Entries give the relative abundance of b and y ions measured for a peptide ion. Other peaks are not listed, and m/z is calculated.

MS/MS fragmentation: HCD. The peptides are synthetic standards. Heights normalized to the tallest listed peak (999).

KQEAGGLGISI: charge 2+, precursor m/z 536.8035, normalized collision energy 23
132.102,120 "y(1)"
219.134,999 "y(2)"
332.218,20 "y(3)"
371.198,40 "b(8)++"
386.203,20 "b(3)"
389.239,30 "y(4)"
427.740,100 "b(9)++"
457.241,40 "b(4)"
471.256,250 "b(10)++"
514.262,10 "b(5)"
571.283,10 "b(6)"
616.366,10 "y(7)"
684.367,80 "b(7)"
741.389,170 "b(8)"
854.473,519 "b(9)"
941.505,90 "b(10)"

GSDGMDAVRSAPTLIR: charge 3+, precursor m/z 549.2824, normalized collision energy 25
145.061,140 "b(2)"
260.088,40 "b(3)"
300.197,120 "y(5)++"
317.109,40 "b(4)"
448.150,30 "b(5)"
457.283,50 "y(8)++"
488.711,10 "b(10)++"
502.335,10 "y(4)"
506.817,30 "y(9)++"
524.230,20 "b(11)++"
542.335,130 "y(10)++"
599.388,310 "y(5)"
599.849,460 "y(11)++"
665.369,220 "y(12)++"
693.880,709 "y(13)++"
751.393,999 "y(14)++"
757.457,30 "y(7)"
1047.452,30 "b(11)"

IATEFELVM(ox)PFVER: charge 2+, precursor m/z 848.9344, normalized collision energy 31
175.119,160 "y(1)"
185.128,340 "b(2)"
286.176,190 "b(3)"
304.162,210 "y(2)"
403.230,70 "y(3)"
415.219,110 "b(4)"
550.298,40 "y(4)"
562.287,70 "b(5)"
641.829,20 "y(10)++"
647.351,999 "y(5)"
691.330,190 "b(6)"
794.387,719 "y(6)"
804.414,50 "b(7)"
893.455,589 "y(7)"
903.482,40 "b(8)"
1006.539,410 "y(8)"
1135.582,420 "y(9)"
1282.650,300 "y(10)"
1411.693,70 "y(11)"
1512.740,60 "y(12)"

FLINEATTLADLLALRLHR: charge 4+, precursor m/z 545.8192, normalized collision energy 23
175.119,10 "y(1)"
261.160,150 "b(2)"
374.244,20 "b(3)"
383.246,30 "y(6)++"
393.244,40 "y(10)+++"
430.938,80 "y(11)+++"
439.788,70 "y(7)++"
464.621,100 "y(12)+++"
488.287,10 "b(4)"
496.330,70 "y(8)++"
498.303,50 "y(13)+++"
553.843,430 "y(9)++"
589.362,999 "y(10)++"
617.329,90 "b(5)"
640.706,80 "y(17)+++"
645.904,420 "y(11)++"
688.366,70 "b(6)"
696.428,340 "y(12)++"
746.952,280 "y(13)++"
782.470,40 "y(14)++"
789.414,40 "b(7)"
846.991,20 "y(15)++"
890.462,80 "b(8)"
904.013,10 "y(16)++"
1003.546,30 "b(9)"

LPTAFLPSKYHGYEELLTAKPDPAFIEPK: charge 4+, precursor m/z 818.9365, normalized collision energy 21
211.144,291 "b(2)"
244.166,781 "y(2)"
312.192,164 "b(3)"
383.229,236 "b(4)"
507.269,218 "y(9)++"
530.297,291 "b(5)"
571.316,73 "y(10)++"
628.345,272 "b(11)++"
643.381,454 "b(6)"
656.856,127 "b(12)++"
657.359,200 "y(12)++"
719.041,91 "y(19)+++"
738.388,91 "b(13)++"
754.072,127 "b(20)+++"
770.443,109 "y(14)++"
773.395,91 "y(20)+++"
786.423,109 "b(21)+++"
801.451,618 "y(7)"
802.909,109 "b(14)++"
824.765,781 "b(22)+++"
834.964,127 "y(15)++"
867.430,145 "b(15)++"
877.455,999 "y(23)+++"
899.485,127 "y(16)++"
915.150,236 "y(24)+++"
916.477,127 "y(8)"
923.972,164 "b(16)++"
929.818,109 "b(25)+++"
964.172,599 "y(25)+++"
980.514,218 "b(17)++"
981.017,218 "y(17)++"
987.851,272 "y(26)+++"
1009.528,236 "y(18)++"
1010.527,654 "b(27)+++"
1013.530,799 "y(9)"
1021.534,781 "y(27)+++"
1031.038,145 "b(18)++"
1053.885,145 "y(28)+++"
1066.557,454 "b(19)++"
1078.057,109 "y(19)++"

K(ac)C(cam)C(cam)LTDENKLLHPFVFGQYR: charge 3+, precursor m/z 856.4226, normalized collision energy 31
175.119,20 "y(1)"
331.143,220 "b(2)"
491.174,180 "b(3)"
507.264,60 "y(8)++"
523.262,30 "y(4)"
575.793,30 "y(9)++"
604.258,20 "b(4)"
652.802,30 "b(10)++"
670.331,120 "y(5)"
688.877,20 "y(11)++"
769.399,120 "y(6)"
777.874,60 "b(12)++"
809.946,60 "y(13)++"
874.468,120 "y(14)++"
916.468,110 "y(7)"
931.981,120 "y(15)++"
982.505,210 "y(16)++"
1013.520,999 "y(8)"
1039.047,120 "y(17)++"
1119.062,300 "y(18)++"
1150.579,320 "y(9)"
1199.078,110 "y(19)++"
1263.663,150 "y(10)"
1376.747,70 "y(11)"
1417.681,30 "b(11)"
1554.740,20 "b(12)"

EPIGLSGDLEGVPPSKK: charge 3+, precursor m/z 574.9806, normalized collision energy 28
147.113,40 "y(1)"
278.676,210 "y(5)++"
362.240,10 "y(3)"
459.293,90 "y(4)"
477.785,40 "y(9)++"
510.292,20 "b(5)"
535.298,20 "y(10)++"
556.345,999 "y(5)"
563.809,120 "y(11)++"
607.325,739 "y(12)++"
655.414,30 "y(6)"
663.867,160 "y(13)++"
692.378,669 "y(14)++"
712.435,220 "y(7)"
748.920,170 "y(15)++"
769.373,80 "b(8)"
841.478,110 "y(8)"
882.457,50 "b(9)"
954.562,30 "y(9)"
1068.521,80 "b(11)"
1126.610,20 "y(11)"
1213.642,20 "y(12)"

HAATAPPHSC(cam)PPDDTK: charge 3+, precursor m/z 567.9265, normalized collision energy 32
147.113,260 "y(1)"
209.103,999 "b(2)"
248.160,939 "y(2)"
275.143,270 "b(6)++"
280.140,120 "b(3)"
323.669,50 "b(7)++"
336.664,10 "y(6)++"
363.187,190 "y(3)"
381.188,80 "b(4)"
392.198,250 "b(8)++"
435.714,140 "b(9)++"
452.225,649 "b(5)"
478.214,20 "y(4)"
515.730,170 "b(10)++"
528.724,100 "y(9)++"
549.278,90 "b(6)"
564.256,20 "b(11)++"
575.267,110 "y(5)"
577.251,80 "y(10)++"
625.777,929 "y(11)++"
646.331,110 "b(7)"
661.296,140 "y(12)++"
670.296,90 "b(13)++"
672.320,669 "y(6)"
711.820,40 "y(13)++"
727.810,300 "b(14)++"
747.338,340 "y(14)++"
778.333,30 "b(15)++"
782.857,210 "y(15)++"
832.351,140 "y(7)"
870.422,20 "b(9)"
919.383,370 "y(8)"
1030.452,80 "b(10)"
1056.442,130 "y(9)"
1153.494,180 "y(10)"
1250.547,130 "y(11)"

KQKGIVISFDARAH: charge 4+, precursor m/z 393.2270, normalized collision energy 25
156.077,90 "y(1)"
227.114,20 "y(2)"
227.630,999 "y(4)++"
257.161,20 "b(2)"
278.184,30 "b(5)++"
285.143,20 "y(5)++"
306.159,30 "y(8)+++"
327.719,50 "b(6)++"
339.182,20 "y(9)+++"
358.677,140 "y(6)++"
383.215,20 "y(3)"
384.261,20 "b(7)++"
385.256,20 "b(3)"
402.193,559 "y(7)++"
427.777,10 "b(8)++"
442.277,20 "b(4)"
454.252,100 "y(4)"
458.735,330 "y(8)++"
508.270,60 "y(9)++"
555.361,60 "b(5)"
558.824,70 "b(10)++"
569.279,140 "y(5)"
654.430,40 "b(6)"
716.347,70 "y(6)"
767.514,10 "b(7)"
803.379,140 "y(7)"

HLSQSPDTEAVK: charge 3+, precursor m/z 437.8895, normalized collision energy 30
147.113,519 "y(1)"
233.624,70 "b(4)++"
246.181,160 "y(2)"
251.150,999 "b(2)"
317.218,260 "y(3)"
338.182,300 "b(3)"
380.198,859 "y(7)++"
423.714,30 "y(8)++"
446.261,140 "y(4)"
466.241,749 "b(4)"
531.259,50 "y(10)++"
547.309,579 "y(5)"
553.273,380 "b(5)"
583.278,50 "b(11)++"
662.336,679 "y(6)"
759.388,979 "y(7)"
765.353,20 "b(7)"
846.420,70 "y(8)"

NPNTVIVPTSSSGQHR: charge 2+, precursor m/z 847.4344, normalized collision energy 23
175.119,20 "y(1)"
212.103,50 "b(2)"
326.146,10 "b(3)"
427.194,100 "b(4)"
526.262,200 "b(5)"
584.290,10 "y(5)"
634.341,10 "y(12)++"
639.346,260 "b(6)"
671.322,20 "y(6)"
684.865,30 "y(13)++"
738.414,380 "b(7)"
741.887,130 "y(14)++"
758.354,20 "y(7)"
790.413,180 "y(15)++"
859.402,10 "y(8)"
956.454,999 "y(9)"
1055.523,400 "y(10)"
1168.607,440 "y(11)"
1267.675,130 "y(12)"
1368.723,70 "y(13)"
1482.766,20 "y(14)"
1519.750,10 "b(15)"

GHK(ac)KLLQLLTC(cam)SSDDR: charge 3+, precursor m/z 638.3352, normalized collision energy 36
175.119,470 "y(1)"
195.088,350 "b(2)"
290.146,599 "y(2)"
303.690,30 "b(5)++"
360.232,40 "b(6)++"
365.193,270 "b(3)"
424.261,50 "b(7)++"
480.803,110 "b(8)++"
492.205,100 "y(4)"
493.288,50 "b(4)"
579.237,380 "y(5)"
606.372,140 "b(5)"
719.456,190 "b(6)"
739.268,509 "y(6)"
840.315,999 "y(7)"
847.515,90 "b(7)"
953.399,480 "y(8)"
960.599,40 "b(8)"
1066.483,200 "y(9)"